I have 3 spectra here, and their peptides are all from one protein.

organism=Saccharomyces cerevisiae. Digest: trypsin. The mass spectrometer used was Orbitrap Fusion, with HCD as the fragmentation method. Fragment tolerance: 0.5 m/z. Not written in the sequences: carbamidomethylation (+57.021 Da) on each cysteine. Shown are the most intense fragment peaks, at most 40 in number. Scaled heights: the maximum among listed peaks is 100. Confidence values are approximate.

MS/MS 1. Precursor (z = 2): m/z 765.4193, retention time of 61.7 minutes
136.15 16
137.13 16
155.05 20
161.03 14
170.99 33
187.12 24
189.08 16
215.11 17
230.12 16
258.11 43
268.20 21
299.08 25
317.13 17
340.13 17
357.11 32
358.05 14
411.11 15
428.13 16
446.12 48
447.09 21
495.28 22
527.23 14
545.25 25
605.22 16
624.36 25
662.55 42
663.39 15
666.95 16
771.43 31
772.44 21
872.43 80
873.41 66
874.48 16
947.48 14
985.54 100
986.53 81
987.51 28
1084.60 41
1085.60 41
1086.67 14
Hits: {"STQEVITFENLLK(+8.01)": "99%"}
Annotation: 137.13 = y1-H2O, 155.05 = y1, 161.03 = a2, 170.99 = b2-H2O, 189.08 = b2, 268.20 = y2, 299.08 = b3-H2O, 317.13 = b3, 428.13 = b4-H2O, 446.12 = b4, 495.28 = y4, 527.23 = b5-H2O, 545.25 = b5, 624.36 = y5, 771.43 = y6, 872.43 = y7, 985.54 = y8, 1084.60 = y9

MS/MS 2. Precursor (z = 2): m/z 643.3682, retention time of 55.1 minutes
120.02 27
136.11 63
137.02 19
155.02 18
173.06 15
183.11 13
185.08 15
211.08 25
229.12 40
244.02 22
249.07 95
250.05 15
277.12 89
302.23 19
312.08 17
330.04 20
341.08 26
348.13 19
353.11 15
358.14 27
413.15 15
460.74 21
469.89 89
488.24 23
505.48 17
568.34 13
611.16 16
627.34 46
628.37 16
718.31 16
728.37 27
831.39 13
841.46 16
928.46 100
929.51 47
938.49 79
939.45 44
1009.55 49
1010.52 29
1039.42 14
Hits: {"IYAPLTPFVEK(+8.01)": "99%"}
Annotation: 120.02 = F immonium, 136.11 = Y immonium, 155.02 = y1, 249.07 = a2, 277.12 = b2, 348.13 = b3, 460.74 = y8-H2O++, 469.89 = y8++, 505.48 = y9++, 627.34 = y5, 628.37 = y5 13C, 728.37 = y6, 841.46 = y7, 938.49 = y8, 939.45 = y8 13C, 1009.55 = y9, 1010.52 = y9 13C

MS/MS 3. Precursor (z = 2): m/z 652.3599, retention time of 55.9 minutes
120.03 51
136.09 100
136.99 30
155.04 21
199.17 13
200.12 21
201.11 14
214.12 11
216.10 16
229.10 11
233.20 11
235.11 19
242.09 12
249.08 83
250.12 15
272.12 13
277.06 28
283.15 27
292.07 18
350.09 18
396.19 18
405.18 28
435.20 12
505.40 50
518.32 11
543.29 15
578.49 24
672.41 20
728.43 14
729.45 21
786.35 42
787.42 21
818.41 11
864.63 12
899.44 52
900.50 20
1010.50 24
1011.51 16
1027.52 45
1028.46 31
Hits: {"LYQLNEFLGAK(+8.01)": "99%"}
Annotation: 120.03 = F immonium, 136.09 = Y immonium, 155.04 = y1, 249.08 = a2, 272.12 = y5++, 277.06 = b2, 283.15 = y3, 396.19 = y4, 405.18 = b3, 505.40 = y9-H2O++, 518.32 = b4, 543.29 = y5, 672.41 = y6, 786.35 = y7, 787.42 = y7 13C, 899.44 = y8, 900.50 = y8 13C, 1010.50 = y9-NH3, 1011.51 = y9-NH3 13C, 1027.52 = y9, 1028.46 = y9 13C

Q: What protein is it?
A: D-arabinono-1,4-lactone oxidase (ALO1, P54783).

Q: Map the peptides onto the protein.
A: LYQLNEFLGAK (99-109), STQEVITFENLLK (198-210), IYAPLTPFVEK (272-282).

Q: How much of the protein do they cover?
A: 7%, that is 35 of 526 residues.